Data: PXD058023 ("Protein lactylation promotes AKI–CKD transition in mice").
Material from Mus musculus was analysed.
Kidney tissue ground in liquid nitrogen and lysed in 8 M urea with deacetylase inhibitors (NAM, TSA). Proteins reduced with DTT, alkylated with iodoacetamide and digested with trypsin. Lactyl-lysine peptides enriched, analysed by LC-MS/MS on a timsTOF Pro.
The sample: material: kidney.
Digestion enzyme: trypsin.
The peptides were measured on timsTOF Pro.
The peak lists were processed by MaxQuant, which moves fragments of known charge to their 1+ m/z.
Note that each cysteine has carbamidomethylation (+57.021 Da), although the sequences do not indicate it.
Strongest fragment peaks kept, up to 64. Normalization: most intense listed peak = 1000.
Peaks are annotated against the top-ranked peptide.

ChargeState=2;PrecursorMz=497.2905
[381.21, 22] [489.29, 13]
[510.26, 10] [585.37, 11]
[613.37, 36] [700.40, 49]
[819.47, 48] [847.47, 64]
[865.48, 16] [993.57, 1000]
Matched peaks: y3 +SFK = 381.21 | b4 = 613.37 | b5 +S = 700.40 | b6 +F = 847.47 | a4 = 585.37 | a6 = 819.47 | parent = 993.57
Rank 1: RIK[hydroxyisobutyryl]ESFK
Certainty: 0.80
Other candidates: none of these 0.20
Measured neutral mass: 992.566 Da